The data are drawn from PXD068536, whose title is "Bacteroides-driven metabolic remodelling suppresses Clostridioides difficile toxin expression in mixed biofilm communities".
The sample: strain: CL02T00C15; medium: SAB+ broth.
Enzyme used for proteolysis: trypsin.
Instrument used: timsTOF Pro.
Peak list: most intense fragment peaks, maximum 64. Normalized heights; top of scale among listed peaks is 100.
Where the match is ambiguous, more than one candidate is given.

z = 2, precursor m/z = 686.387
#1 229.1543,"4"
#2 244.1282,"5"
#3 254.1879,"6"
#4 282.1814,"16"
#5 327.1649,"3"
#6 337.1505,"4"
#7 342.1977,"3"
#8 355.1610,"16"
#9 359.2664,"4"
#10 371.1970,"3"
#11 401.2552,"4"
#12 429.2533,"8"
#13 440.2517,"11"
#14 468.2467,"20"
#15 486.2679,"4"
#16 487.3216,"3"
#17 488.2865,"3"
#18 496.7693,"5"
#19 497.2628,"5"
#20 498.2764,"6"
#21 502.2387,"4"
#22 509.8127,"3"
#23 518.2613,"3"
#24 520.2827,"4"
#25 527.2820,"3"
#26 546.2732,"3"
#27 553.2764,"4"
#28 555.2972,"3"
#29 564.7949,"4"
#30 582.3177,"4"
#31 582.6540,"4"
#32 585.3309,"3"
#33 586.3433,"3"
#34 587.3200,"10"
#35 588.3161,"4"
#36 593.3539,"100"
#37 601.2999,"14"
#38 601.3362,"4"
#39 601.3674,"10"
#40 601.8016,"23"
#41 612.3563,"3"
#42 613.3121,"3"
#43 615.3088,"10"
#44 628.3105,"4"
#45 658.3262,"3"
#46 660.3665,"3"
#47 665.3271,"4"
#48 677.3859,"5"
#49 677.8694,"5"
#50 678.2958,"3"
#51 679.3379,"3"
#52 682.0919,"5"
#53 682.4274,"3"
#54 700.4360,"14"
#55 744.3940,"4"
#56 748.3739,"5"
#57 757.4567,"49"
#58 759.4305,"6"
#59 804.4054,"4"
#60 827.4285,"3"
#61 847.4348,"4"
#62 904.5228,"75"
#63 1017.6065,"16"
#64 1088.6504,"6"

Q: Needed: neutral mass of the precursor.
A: The m/z less the proton mass (1.00728), all multiplied by 2, is 1370.759 Da.

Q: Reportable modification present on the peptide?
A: Modifications to report: none.

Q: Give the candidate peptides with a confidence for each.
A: GEPAIFGVNQVIK
How sure: high, 99%
Competing matches: n/a

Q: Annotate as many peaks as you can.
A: 593.35 y11 2+, 904.52 y8, 757.46 y7, 468.25 b5, 1017.61 y9, 282.18 int. PAI, 355.16 b4, 700.44 y6, 440.25 a5, 615.31 b6, 601.37 y5, 587.32 a6, 429.25 int. PAIF, 1088.65 y10, 677.39 precursor-H2O 2+, 677.87 precursor-NH3 2+, 486.27 int. PAIFG, 359.27 y3, 337.15 b4-H2O, 487.32 y4, 327.16 a4

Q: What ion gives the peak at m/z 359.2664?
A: m/z 359.2664 is labelled y3, which refers to the last 3 residues (VIK), charge 1+.

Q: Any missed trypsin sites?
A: None present.

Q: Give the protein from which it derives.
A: Peptidyl-prolyl cis-trans isomerase (CE91St7_17050, A0A076II47), residues 132 to 144.

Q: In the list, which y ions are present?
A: y3, y4, y5, y6, y7, y8, y9, y10 and y11.